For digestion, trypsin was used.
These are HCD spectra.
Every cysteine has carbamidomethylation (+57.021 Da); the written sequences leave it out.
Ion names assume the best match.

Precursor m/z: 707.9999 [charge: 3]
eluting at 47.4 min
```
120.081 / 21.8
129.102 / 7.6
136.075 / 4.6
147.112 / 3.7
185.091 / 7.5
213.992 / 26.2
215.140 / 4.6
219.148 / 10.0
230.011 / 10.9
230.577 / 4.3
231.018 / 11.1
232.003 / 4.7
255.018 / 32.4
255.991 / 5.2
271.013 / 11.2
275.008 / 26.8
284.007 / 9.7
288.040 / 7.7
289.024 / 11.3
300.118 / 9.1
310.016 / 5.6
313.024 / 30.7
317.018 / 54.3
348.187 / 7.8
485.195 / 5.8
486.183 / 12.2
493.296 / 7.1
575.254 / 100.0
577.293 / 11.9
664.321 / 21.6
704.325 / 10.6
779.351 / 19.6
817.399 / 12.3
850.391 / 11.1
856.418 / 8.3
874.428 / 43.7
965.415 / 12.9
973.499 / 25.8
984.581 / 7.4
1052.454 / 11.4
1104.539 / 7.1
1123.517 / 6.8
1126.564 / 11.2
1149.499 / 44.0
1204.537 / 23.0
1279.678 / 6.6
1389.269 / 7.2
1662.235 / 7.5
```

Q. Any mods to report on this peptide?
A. None.

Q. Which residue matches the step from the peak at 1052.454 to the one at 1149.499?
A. gap=97.045; residue=proline (P); residue mass=97.053

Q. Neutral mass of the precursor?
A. 2120.978 Da, from (m/z − 1.00728) × 3.

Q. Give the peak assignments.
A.
129.10: y1-H2O
136.08: imm(Y)
147.11: y1
185.09: a2
300.12: internal PSD
348.19: y3
486.18: internal PSDAD
575.25: y12^2+
577.29: y6
664.32: y7
704.33: b7
779.35: y8
817.40: b8
850.39: y9
856.42: b9-H2O
874.43: b9
965.42: y10
973.50: b10
1052.45: y11
1149.50: y12

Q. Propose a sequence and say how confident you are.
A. DPLGASYLGVPSDADSSAASNK - 0.99